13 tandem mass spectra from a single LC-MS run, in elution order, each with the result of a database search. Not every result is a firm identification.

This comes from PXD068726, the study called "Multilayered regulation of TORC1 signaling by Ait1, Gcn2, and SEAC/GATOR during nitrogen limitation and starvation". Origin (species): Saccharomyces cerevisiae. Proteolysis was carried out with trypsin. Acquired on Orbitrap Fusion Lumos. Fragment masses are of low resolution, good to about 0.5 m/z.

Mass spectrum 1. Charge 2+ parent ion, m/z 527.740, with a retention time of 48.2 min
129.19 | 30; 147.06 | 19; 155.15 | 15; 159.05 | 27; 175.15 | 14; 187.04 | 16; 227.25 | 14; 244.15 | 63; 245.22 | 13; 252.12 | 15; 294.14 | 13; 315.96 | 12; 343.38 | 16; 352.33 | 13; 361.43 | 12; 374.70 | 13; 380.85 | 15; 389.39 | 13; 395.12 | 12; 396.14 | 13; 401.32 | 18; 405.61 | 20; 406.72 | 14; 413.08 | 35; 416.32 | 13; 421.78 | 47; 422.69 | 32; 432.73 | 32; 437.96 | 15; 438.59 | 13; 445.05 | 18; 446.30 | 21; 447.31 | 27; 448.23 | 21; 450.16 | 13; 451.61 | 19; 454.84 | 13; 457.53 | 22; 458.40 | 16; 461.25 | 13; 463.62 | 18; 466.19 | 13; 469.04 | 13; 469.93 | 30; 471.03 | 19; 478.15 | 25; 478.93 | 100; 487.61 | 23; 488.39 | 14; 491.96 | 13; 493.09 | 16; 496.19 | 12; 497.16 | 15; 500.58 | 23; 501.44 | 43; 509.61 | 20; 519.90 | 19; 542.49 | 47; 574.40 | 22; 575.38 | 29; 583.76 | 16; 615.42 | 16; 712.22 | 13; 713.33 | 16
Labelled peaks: no ion series assigned
Peptide call: no peptide assigned

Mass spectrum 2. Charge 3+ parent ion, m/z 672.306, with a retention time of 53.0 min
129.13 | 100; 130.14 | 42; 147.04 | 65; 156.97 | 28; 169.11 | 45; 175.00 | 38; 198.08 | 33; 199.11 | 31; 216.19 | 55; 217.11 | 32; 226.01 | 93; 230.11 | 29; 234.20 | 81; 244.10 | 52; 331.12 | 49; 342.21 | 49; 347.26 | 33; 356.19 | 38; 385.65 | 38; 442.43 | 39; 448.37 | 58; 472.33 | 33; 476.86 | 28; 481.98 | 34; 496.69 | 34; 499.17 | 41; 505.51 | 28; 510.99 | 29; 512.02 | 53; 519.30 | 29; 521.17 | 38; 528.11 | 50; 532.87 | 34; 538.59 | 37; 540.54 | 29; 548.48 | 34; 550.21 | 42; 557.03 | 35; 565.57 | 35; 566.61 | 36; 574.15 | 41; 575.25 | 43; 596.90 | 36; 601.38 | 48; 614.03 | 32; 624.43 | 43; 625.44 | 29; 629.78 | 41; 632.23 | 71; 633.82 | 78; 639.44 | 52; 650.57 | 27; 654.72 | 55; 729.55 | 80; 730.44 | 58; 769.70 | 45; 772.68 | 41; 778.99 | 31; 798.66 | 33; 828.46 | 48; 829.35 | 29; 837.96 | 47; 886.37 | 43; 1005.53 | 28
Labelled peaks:
mz,ion
147.04,y1+ +K
234.20,y2+ +S
347.26,y3+ +L
448.37,y4+ +T
519.30,y13+++
244.10,b2+ +EN
129.13,y1-H2O+
1005.53,y9-H3PO4+
216.19,a2+ or y2-H2O+
Peptide call: ENESPVKKEEDS[+79.9663]DTLSK (prob. 65%); ENES[+79.9663]PVKKEEDSDTLSK (prob. 15%); ENESPVKKEEDSDT[+79.9663]LSK (prob. 10%)
Protein match: Transcription initiation factor IIF subunit alpha (TFG1, P41895)
Residues: 568-584

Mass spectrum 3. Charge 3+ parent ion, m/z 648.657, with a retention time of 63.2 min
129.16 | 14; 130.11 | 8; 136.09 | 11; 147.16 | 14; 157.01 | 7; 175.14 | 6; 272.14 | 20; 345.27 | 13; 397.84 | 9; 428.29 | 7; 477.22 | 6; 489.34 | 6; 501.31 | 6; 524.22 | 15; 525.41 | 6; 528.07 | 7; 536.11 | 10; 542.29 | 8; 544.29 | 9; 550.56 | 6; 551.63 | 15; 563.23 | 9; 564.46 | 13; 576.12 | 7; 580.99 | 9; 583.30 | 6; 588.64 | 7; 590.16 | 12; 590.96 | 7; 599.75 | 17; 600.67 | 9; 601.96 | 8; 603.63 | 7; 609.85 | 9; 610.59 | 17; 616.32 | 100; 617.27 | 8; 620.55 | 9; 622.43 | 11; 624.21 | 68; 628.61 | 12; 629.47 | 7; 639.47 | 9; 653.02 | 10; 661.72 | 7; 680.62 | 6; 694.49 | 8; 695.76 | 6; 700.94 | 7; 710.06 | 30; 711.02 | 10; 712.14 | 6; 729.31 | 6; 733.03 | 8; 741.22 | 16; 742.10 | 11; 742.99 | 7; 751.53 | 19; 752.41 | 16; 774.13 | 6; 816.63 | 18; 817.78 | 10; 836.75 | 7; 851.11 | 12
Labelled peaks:
mz,ion
147.16,y1+ +K
345.27,y3+ +PT
741.22,y12++
397.84,b7++
653.02,b11++
710.06,b12++ +N
428.29,y4-H3PO4+
542.29,y5-H3PO4+
751.53,b13-H3PO4++
129.16,a1+ or y1-H2O+
616.32,parent-H3PO4+++
136.09,imm(Y)
Peptide call: RPPLSSRPYSYNT[+79.9663]PTK (prob. 80%)

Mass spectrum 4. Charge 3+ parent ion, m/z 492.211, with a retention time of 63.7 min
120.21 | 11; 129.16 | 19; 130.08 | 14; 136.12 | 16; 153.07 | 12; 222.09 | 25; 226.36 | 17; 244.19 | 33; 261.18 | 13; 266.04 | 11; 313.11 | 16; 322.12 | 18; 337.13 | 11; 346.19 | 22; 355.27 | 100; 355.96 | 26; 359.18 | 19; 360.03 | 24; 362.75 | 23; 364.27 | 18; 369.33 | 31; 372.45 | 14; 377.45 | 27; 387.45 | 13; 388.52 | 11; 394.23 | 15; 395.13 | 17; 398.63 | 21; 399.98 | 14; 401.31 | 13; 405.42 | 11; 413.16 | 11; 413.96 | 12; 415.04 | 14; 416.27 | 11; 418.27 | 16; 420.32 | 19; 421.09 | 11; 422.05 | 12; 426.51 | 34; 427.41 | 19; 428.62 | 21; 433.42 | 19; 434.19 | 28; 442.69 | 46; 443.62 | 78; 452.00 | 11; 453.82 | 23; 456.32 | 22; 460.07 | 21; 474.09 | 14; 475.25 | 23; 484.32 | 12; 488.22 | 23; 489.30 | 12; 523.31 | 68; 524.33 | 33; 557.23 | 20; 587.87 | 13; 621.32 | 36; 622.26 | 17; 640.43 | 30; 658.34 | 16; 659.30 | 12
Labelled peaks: no ion series assigned
Peptide call: unknown

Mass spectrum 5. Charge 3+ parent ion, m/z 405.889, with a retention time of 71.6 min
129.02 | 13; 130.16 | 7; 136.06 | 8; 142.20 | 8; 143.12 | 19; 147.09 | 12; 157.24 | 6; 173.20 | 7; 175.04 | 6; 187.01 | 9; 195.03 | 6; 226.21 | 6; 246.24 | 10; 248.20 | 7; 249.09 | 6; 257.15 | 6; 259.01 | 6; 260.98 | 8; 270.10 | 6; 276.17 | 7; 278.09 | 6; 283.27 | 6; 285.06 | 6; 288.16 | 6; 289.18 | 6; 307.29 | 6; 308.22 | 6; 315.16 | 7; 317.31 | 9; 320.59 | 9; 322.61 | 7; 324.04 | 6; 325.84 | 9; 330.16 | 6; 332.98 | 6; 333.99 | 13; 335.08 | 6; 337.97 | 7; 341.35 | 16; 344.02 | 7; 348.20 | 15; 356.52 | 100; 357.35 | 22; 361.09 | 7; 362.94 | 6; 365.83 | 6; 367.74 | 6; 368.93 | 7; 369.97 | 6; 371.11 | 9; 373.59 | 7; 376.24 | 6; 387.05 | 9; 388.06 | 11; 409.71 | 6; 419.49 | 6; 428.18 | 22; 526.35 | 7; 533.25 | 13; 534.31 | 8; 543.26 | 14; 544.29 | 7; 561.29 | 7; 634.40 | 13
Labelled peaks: no ion series assigned
Peptide call: unassigned

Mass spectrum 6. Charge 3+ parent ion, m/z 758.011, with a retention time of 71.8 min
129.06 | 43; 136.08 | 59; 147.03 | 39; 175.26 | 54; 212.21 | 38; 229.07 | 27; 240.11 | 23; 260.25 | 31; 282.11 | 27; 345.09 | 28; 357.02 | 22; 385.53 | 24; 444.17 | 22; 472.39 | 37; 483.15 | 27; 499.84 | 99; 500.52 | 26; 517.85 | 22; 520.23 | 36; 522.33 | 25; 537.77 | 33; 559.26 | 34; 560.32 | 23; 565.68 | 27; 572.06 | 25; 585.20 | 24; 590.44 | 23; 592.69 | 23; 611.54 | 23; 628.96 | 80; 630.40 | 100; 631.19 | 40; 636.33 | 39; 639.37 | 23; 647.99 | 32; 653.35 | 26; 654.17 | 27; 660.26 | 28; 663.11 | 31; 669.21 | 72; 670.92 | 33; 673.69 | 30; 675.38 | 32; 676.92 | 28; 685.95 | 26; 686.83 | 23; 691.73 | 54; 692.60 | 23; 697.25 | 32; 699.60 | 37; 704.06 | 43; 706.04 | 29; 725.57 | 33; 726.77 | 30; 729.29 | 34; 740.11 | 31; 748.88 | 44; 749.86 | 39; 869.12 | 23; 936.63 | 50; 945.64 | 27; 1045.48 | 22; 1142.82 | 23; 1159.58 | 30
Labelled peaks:
mz,ion
260.25,y2+ +IK
472.39,y4+ +PD
1159.58,y11+
628.96,y12++ +P
175.26,b2+ +SS
590.44,b6+
1045.48,y10-NH3+
345.09,b4-H2O+
444.17,b5-H2O+
147.03,y1+ or a2+
725.57,parent-H3PO4+++
Peptide call: SSTSVQSSAT[+79.9663]PPSNTSSNPDIK (prob. 45%); SSTSVQSS[+79.9663]ATPPSNTSSNPDIK (prob. 15%); SSTSVQSSATPPSNTS[+79.9663]SNPDIK (prob. 10%); SSTSVQS[+79.9663]SATPPSNTSSNPDIK (prob. 5%)

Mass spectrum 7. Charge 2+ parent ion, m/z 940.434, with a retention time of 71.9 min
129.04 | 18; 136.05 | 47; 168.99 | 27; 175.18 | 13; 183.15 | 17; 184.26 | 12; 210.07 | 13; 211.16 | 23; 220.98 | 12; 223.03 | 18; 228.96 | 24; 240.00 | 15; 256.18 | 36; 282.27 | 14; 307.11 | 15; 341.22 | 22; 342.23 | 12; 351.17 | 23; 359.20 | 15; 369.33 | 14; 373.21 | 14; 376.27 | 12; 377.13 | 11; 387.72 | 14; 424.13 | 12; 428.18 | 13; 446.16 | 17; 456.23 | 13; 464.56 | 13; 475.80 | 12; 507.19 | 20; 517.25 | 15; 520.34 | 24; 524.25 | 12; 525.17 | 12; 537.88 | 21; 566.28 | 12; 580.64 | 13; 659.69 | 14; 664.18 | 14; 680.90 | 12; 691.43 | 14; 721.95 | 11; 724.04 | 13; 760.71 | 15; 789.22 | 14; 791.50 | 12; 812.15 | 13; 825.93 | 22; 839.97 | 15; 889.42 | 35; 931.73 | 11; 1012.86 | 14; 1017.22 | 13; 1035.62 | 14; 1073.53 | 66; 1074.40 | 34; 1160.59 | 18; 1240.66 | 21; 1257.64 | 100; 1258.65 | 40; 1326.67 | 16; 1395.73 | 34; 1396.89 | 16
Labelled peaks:
mz,ion
175.18,y1+ +R
359.20,y3+ +PS
446.16,y4+ +S
517.25,y5+ +A
691.43,y7+ +SS
889.42,y9+ +PT
1073.53,y11+ +PS
1160.59,y12+ +S
1257.64,y13+ +P
211.16,b2+ +LP
282.27,b3+ +A
369.33,b4+ +S
456.23,b5+ +S
1326.67,y14-H3PO4+
351.17,b4-H2O+
183.15,a2+
341.22,a4+ or y3-H2O+
428.18,a5+ or y4-H2O+
931.73,parent-H2O++
1074.40,y11+ 13C
1258.65,y13+ 13C
Peptide call: LPASSS[+79.9663]PSPSPTSSASPSR (prob. 90%)
Modified residues: phosphorylation on S6
Elemental formula: C74H123N22O33P
Theoretical neutral mass: 1878.8361 Da
Protein match: GLC7-interacting protein 4 (GIP4, P39732)
Residues: 457-475

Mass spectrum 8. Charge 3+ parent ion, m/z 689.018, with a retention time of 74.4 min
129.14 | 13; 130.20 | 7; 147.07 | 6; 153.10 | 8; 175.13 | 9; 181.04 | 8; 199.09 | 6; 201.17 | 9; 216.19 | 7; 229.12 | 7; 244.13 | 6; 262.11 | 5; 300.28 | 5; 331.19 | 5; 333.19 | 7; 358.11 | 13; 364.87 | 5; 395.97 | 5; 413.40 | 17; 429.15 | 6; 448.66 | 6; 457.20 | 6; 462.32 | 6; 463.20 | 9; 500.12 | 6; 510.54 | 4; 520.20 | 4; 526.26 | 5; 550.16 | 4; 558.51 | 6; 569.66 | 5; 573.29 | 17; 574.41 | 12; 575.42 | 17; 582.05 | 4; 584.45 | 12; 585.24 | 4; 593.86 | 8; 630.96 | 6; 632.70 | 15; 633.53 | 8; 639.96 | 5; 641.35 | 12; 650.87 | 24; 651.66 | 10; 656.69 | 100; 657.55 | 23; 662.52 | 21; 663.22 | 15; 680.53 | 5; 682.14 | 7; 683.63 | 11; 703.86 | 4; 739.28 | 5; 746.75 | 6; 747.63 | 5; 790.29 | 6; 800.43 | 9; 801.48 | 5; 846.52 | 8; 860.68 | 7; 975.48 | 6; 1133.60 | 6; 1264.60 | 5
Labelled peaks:
mz,ion
175.13,y1+ +R
573.29,y5+
800.43,y7+ +NL
201.17,b2+ +SL
739.28,b6-NH3+
413.40,b7-H3PO4++
463.20,b8-H3PO4++
641.35,b11-H3PO4++
790.29,b14-H3PO4++
584.45,b10-H3PO4++ or y14+++
656.69,parent-H3PO4+++
801.48,y7+ 13C
Peptide call: SLNRRES[+79.9663]VQDNLPSTIR (prob. 85%); S[+79.9663]LNRRESVQDNLPSTIR (prob. 5%)
Modified residues: phosphorylation on S7
Elemental formula: C81H142N29O32P
Theoretical neutral mass: 2064.0113 Da
Protein match: Arrestin-related trafficking adapter 3 (ALY2, P47029)
Residues: 832-848

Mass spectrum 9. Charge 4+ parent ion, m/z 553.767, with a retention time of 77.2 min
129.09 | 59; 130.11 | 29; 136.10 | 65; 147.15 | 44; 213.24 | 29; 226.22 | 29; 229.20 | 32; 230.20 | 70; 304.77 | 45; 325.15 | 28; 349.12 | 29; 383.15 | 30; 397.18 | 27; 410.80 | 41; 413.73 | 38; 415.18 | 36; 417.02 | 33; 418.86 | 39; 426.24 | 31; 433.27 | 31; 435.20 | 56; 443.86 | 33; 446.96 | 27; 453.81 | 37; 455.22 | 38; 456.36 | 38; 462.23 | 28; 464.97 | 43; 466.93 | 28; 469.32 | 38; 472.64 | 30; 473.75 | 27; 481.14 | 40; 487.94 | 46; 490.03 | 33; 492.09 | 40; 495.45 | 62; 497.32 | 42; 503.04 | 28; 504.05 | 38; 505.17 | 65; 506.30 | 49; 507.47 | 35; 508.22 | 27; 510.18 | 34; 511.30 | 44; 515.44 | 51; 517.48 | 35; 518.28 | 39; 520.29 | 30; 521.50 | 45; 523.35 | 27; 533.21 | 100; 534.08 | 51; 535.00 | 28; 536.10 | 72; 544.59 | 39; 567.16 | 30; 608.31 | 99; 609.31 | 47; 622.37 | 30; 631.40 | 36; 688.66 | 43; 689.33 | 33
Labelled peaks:
mz,ion
147.15,y1+ +K
397.18,y3+ +HI
511.30,y4+ +N
608.31,y5+ +P
230.20,b2+ +TQ
567.16,b5+ +IHS
631.40,b10++
213.24,b2-NH3+
325.15,b3-H2O+
462.23,b4-H2O+
136.10,imm(Y)
609.31,y5+ 13C
Peptide call: TQIHSHFC[+57.0215]YSDLDPNHIK (prob. 99%)
Modified residues: carbamidomethylation on C8
Elemental formula: C97H142N28O30S
Theoretical neutral mass: 2211.0167 Da
Protein match: 5-methyltetrahydropteroyltriglutamate--homocysteine methyltransferase (MET6, P05694)
Residues: 650-667

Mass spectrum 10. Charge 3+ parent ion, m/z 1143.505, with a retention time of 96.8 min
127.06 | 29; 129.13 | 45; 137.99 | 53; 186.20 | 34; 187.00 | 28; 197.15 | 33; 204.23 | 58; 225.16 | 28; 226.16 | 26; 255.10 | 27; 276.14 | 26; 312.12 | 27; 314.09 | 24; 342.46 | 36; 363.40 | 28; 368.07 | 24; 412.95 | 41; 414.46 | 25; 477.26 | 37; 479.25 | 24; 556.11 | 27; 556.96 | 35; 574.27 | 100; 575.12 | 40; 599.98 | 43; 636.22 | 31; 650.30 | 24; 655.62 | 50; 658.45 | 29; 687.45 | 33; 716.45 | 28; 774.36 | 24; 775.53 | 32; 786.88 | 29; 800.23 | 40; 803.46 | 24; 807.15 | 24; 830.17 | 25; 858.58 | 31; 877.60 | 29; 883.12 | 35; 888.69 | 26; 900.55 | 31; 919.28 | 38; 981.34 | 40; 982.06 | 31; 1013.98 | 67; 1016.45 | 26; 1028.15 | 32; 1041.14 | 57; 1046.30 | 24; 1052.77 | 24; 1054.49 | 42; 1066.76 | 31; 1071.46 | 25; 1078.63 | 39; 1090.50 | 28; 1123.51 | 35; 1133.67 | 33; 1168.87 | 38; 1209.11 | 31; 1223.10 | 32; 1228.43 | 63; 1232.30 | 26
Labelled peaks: no ion series assigned
Peptide call: not identified

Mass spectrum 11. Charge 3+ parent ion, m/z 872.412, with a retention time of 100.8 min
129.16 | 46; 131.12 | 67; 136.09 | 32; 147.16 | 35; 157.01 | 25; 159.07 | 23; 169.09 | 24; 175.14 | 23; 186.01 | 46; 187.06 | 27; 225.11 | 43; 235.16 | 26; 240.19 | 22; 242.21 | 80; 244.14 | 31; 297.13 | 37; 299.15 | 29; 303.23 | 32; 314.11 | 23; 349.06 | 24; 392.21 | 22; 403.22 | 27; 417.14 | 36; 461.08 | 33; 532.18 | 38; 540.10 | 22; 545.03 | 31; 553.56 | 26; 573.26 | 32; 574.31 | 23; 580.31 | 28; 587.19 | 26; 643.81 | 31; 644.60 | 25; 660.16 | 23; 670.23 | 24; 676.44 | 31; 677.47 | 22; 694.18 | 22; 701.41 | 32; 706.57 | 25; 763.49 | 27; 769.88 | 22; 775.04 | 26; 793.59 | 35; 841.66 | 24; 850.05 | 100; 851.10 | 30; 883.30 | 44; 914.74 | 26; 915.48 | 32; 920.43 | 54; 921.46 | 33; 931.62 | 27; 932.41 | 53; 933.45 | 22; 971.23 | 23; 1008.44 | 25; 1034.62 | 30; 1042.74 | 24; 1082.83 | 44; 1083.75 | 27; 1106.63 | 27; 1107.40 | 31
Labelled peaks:
mz,ion
147.16,y1+ +K
303.23,y3+ +GV
417.14,y4+ +N
532.18,y5+ +D
920.43,y8+ +PYQ
1034.62,y9+ +N
242.21,b2+ +LQ
299.15,b3+ +G
1042.74,b18++
129.16,y1-H2O+
763.49,y14-H3PO4++
225.11,b2-NH3+
573.26,b5-NH3+
136.09,imm(Y)
921.46,y8+ 13C
Peptide call: LQGQYVGVM[+15.9949]ITAS[+79.9663]HNPYQDNGVK (prob. 65%); LQGQYVGVM[+15.9949]IT[+79.9663]ASHNPYQDNGVK (prob. 30%)
Protein match: Phosphoacetylglucosamine mutase (PCM1, P38628)
Residues: 55-77

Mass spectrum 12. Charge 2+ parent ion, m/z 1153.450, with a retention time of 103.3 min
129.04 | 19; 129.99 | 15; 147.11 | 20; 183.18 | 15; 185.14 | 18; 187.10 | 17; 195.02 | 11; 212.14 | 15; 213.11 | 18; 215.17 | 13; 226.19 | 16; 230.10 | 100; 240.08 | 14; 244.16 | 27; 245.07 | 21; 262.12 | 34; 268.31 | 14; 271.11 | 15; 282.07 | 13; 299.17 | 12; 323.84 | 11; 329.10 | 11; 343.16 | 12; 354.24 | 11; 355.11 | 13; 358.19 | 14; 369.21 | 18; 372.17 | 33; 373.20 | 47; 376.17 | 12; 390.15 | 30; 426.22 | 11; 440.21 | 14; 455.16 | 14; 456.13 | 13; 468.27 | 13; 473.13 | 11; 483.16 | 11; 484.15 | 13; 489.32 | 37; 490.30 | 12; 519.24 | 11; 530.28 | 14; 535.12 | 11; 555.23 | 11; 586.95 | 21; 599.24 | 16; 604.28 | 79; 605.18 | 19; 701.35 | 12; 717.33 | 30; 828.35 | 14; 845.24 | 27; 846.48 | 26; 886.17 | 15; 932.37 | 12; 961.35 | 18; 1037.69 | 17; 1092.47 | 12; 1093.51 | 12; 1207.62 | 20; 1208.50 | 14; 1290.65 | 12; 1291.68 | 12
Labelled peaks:
mz,ion
147.11,y1+ +K
262.12,y2+ +D
390.15,y3+ +Q
489.32,y4+ +V
604.28,y5+ +D
717.33,y6+ +I
961.35,y8+ +DE
1092.47,y9+ +M
1207.62,y10+ +D
230.10,b2+ +DN
329.10,b3+ +V
129.04,y1-H2O+
244.16,y2-H2O+
372.17,y3-H2O+
373.20,y3-NH3+
828.35,y7-H2O+
212.14,b2-H2O+
213.11,b2-NH3+
369.21,b4-NH3+
483.16,b5-NH3+
358.19,a4+
490.30,y4+ 13C
605.18,y5+ 13C
1208.50,y10+ 13C
Peptide call: DNVGNSS[+79.9663]DTEDMDEIDVQDK (prob. 50%); DNVGNSSDT[+79.9663]EDMDEIDVQDK (prob. 25%); DNVGNS[+79.9663]SDTEDMDEIDVQDK (prob. 25%)
Protein match: Nucleus-vacuole junction protein 2 (NVJ2, Q06833)
Residues: 616-635

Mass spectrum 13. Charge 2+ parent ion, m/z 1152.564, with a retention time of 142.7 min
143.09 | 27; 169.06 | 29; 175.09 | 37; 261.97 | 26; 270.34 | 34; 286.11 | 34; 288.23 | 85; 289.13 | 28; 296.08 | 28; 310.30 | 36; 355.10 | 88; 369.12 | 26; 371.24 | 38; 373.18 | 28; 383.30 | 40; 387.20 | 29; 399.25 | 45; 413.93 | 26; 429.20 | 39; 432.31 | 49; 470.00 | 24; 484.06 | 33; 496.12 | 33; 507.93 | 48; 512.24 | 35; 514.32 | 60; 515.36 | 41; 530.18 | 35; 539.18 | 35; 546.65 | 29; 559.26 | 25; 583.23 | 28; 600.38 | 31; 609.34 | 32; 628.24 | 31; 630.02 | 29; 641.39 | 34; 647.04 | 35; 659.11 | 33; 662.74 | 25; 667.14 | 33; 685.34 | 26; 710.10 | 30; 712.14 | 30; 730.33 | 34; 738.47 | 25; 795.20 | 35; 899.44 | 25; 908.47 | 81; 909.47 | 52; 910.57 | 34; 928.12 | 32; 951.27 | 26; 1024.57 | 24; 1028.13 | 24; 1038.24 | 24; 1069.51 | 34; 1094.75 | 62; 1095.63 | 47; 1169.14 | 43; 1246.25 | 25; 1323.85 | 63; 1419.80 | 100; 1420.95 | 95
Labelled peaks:
mz,ion
175.09,y1+ +R
514.32,y4+ +PEI
530.18,b5+
659.11,b6+ +E
908.47,y8-H3PO4+
1094.75,y10-H3PO4+
1419.80,y13-H3PO4+
383.30,b4-H2O+
512.24,b5-H2O+
641.39,b6-H2O+
373.18,a4+
288.23,y2+ or b3+
909.47,y8-H3PO4+ 13C
1095.63,y10-H3PO4+ 13C
1420.95,y13-H3PO4+ 13C
Peptide call: ETGLEEQPEVADIS[+79.9663]VLPEIR (prob. 90%)
Modified residues: phosphorylation on S14
Elemental formula: C96H159N24O39P
Theoretical neutral mass: 2303.0934 Da
Protein match: Telomere length regulator protein RIF1 (RIF1, P29539)
Residues: 1742-1761